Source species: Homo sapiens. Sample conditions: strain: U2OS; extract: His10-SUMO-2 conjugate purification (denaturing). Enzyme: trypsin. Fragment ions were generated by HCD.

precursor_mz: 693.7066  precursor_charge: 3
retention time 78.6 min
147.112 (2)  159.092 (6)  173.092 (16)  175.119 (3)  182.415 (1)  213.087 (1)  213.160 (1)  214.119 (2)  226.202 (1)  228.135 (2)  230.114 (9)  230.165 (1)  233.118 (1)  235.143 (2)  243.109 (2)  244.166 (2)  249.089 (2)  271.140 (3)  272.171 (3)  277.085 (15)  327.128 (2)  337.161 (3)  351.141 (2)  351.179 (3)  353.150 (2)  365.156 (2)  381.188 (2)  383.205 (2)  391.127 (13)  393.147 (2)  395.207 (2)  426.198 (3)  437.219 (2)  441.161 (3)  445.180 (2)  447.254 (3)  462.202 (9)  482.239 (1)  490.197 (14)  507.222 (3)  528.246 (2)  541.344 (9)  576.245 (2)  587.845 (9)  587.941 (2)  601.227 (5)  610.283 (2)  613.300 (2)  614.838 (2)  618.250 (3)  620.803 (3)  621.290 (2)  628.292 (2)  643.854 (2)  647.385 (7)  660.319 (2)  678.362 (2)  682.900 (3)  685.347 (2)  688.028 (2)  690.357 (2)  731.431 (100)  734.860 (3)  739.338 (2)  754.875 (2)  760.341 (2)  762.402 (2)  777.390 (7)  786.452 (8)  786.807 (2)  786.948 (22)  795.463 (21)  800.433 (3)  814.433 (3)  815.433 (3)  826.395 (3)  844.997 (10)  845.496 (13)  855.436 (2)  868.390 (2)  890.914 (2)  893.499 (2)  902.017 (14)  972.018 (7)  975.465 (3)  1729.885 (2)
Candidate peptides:
1. M(+15.99)ENVQPAPDNVLLTLRPR (0.99)
PTMs: oxidation on M1
Molecular formula: C89H151N27O28S
Monoisotopic mass: 2078.0943 Da
Intensity explained: 63%
Bonds covered: 9 of 17
Protein's organism: Homo sapiens
Precursor neutral mass: 2078.098 Da
Fragment matches:
175.119 → y_1
213.087 → b_2-CH4SO
213.160 → int. VL
214.119 → int. NV
228.135 → int. VQ
249.089 → a_2
272.171 → y_2
277.085 → b_2
327.128 → b_3-CH4SO
391.127 → b_3
426.198 → b_4-CH4SO
462.202 → a_4
490.197 → b_4
541.344 → y_9 2+
601.227 → b_5-NH3
618.250 → b_5
647.385 → y_11 2+
682.900 → y_12 2+
688.028 → p-NH3 3+
731.431 → y_13 2+
786.452 → y_14-H2O 2+
786.948 → y_14-NH3 2+
795.463 → y_14 2+
844.997 → y_15 2+
845.496 → y_15 2+ M+1
893.499 → y_16-NH3 2+
902.017 → y_16 2+